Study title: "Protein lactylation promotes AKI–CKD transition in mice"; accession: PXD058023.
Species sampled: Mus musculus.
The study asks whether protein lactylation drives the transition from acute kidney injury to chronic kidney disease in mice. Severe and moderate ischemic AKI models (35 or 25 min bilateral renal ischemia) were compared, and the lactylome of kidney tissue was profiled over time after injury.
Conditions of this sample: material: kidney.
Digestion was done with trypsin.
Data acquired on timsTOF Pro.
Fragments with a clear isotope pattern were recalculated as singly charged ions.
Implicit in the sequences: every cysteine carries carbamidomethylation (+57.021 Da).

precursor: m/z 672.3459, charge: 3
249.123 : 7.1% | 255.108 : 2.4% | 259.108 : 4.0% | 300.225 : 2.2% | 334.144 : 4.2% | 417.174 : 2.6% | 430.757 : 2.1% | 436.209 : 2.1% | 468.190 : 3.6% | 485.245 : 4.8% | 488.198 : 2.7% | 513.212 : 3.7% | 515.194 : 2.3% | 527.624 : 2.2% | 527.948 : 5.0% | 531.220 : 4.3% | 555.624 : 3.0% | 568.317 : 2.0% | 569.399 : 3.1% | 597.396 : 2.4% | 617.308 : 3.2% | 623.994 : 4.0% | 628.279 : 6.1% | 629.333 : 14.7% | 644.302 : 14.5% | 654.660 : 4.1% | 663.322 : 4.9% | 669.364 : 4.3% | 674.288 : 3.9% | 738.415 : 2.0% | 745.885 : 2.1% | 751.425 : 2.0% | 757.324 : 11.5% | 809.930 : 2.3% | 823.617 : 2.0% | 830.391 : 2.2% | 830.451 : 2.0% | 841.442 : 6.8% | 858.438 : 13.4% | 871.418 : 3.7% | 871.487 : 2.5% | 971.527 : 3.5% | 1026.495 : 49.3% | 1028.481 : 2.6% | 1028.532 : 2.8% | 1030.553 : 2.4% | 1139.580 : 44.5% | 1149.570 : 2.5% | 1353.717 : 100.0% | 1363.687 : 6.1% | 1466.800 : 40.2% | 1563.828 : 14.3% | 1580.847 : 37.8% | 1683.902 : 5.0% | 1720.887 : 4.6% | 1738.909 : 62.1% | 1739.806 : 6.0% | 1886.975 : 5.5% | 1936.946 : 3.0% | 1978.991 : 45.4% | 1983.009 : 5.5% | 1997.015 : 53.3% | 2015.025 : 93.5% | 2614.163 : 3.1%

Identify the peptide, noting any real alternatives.
  EFGTNIK[hydroxyisobutyryl]LGVIEDHSNR (prob. 90%)

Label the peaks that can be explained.
249.123	a(2)
259.108	b(2)-H2O
334.144	b(3)
417.174	b(4)-H2O
485.245	y(8)^2
531.220	b(5)-H2O
628.279	y(5)
629.333	y(16)^3
644.302	b(6)-H2O
757.324	y(6)
841.442	y(14)^2
858.438	b(7)-H2O
971.527	b(8)-H2O
1026.495	y(9)
1028.532	b(9)-H2O
1139.580	y(10)
1353.717	y(11)
1466.800	y(12)
1563.828	y(13)-NH3
1580.847	y(13)
1720.887	y(15)-H2O
1738.909	y(15)
2015.025	p